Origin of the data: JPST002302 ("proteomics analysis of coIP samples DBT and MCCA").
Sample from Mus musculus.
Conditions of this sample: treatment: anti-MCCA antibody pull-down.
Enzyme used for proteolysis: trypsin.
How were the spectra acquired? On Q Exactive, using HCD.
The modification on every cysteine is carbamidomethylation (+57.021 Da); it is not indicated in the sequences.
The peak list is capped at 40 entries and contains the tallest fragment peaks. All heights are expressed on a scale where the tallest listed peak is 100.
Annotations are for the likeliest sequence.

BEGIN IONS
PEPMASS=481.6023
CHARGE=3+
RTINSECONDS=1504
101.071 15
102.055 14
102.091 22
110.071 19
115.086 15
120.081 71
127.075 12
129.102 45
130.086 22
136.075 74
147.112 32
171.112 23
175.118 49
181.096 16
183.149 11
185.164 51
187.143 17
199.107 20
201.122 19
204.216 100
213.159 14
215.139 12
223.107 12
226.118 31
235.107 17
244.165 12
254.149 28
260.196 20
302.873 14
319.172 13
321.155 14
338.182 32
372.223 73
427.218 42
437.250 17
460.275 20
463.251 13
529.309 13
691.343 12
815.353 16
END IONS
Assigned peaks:
147.112 y1
372.223 y3
691.343 y6
213.159 b2
129.102 y1-H2O
130.086 y1-NH3
185.164 a2
101.071 immonium Q
Proposed peptide: VLPTIDLSTMPQK, 90%
Modifications: none
Elemental formula: C64H111N15O20S
Precursor mass error: +0.0 ppm
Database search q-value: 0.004
Protein: Titin (Ttn, A2ASS6)
Protein positions: 31523-31535
Protein's organism: Mus musculus
Order not fixed by the main ion series: V1-L2, P3-L7, S8-M10, P11-Q12